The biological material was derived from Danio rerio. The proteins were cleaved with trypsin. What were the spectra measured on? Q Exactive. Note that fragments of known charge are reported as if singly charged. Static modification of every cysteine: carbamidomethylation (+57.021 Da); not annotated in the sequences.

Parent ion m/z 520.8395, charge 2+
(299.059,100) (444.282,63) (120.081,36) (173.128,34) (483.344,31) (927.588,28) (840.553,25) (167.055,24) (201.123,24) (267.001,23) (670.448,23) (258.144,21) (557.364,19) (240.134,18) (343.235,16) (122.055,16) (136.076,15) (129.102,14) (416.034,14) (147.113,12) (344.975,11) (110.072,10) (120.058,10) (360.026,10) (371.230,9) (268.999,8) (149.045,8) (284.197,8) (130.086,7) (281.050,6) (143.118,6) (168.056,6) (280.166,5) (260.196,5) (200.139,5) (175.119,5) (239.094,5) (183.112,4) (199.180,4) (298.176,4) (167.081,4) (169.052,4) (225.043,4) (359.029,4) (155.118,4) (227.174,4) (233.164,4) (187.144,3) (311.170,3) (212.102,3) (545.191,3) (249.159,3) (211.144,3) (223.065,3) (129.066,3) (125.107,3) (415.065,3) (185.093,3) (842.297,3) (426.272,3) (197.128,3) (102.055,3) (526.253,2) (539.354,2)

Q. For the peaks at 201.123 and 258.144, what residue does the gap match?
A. The match is glycine (G): gap 57.021, residue mass 57.021.

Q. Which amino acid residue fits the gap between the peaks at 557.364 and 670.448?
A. A gap of 113.084 fits leucine or isoleucine (L/I), residue mass 113.084.

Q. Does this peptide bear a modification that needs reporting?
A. No, none.

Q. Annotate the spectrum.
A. {"y1-18": 129.102, "y1-17": 130.086, "y1": 147.113, "a2": 173.128, "b2-18": 183.112, "b2": 201.123, "b3-18": 240.134, "b3": 258.144, "y2": 260.196, "internal LPS-18": 280.166, "internal GLI": 284.197, "internal LPS": 298.176, "a4": 343.235, "b4": 371.230, "y4-18": 426.272, "y4": 444.282, "y5-18": 539.354, "y5": 557.364, "y6": 670.448, "y8": 840.553, "y9": 927.588}

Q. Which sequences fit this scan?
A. LSGLILPSLK
Assignment confidence: 0.99